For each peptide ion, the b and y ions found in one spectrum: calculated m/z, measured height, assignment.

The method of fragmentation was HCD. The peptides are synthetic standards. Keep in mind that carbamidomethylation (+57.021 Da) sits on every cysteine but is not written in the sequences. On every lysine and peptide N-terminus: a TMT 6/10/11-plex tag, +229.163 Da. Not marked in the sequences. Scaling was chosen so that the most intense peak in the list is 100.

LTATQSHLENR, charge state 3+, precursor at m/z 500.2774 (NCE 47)
831.477=10 "b6"
755.379=19 "y6"
744.445=18 "b5"
668.347=22 "y5"
616.387=39 "b4"
531.289=70 "y4"
515.339=88 "b3"
444.302=100 "b2"
418.204=36 "y3"
343.254=59 "b1"
334.677=19 "y5(2+)"
289.162=67 "y2"
175.119=93 "y1"

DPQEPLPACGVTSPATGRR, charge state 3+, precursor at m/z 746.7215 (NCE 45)
1329.669=2 "y13"
1294.630=2 "b10"
1232.616=2 "y12"
1161.579=2 "y11"
1001.549=3 "y10"
947.484=2 "y18(2+)"
944.527=1 "y9"
909.488=24 "b6"
845.459=9 "y8"
796.404=20 "b5"
770.407=3 "y15(2+)"
744.411=4 "y7"
699.351=100 "b4"
665.338=7 "y13(2+)"
657.379=6 "y6"
616.812=2 "y12(2+)"
581.293=3 "y11(2+)"
570.308=59 "b3"
560.326=1 "y5"
501.278=8 "y10(2+)"
489.289=2 "y4"
442.250=15 "b2"
423.233=3 "y8(2+)"
388.242=2 "y3"
372.709=2 "y7(2+)"
345.197=87 "b1"
331.220=3 "y2"
329.193=8 "y6(2+)"
194.624=1 "y3(2+)"
175.119=38 "y1"

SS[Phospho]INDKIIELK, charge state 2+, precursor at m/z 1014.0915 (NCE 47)
1201.828=8 "y6"
844.570=12 "y5"
731.486=32 "y4"
618.402=40 "y3"
601.418=14 "y6(2+)"
489.360=63 "y2"
376.276=100 "y1"
317.202=54 "b1"

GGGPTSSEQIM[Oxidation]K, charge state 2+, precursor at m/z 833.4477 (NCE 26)
1379.704=32 "y11"
1290.620=41 "b11"
1265.661=23 "y9"
1143.584=81 "b10"
1067.560=32 "y7"
1030.500=57 "b9"
980.528=37 "y6"
902.442=98 "b8"
773.399=48 "b7"
764.454=37 "y4"
686.367=60 "b6"
636.395=40 "y3"
599.335=53 "b5"
523.311=67 "y2"
401.235=52 "b3"
376.276=100 "y1"
344.213=36 "b2"
287.192=34 "b1"

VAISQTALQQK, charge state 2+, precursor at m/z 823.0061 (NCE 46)
1013.619=2 "b8"
917.562=2 "y6"
900.535=6 "b7"
829.498=11 "b6"
816.514=3 "y5"
745.477=5 "y4"
728.450=16 "b5"
632.393=8 "y3"
600.392=19 "b4"
513.360=34 "b3"
504.334=15 "y2"
400.276=100 "b2"
376.276=24 "y1"
329.239=93 "b1"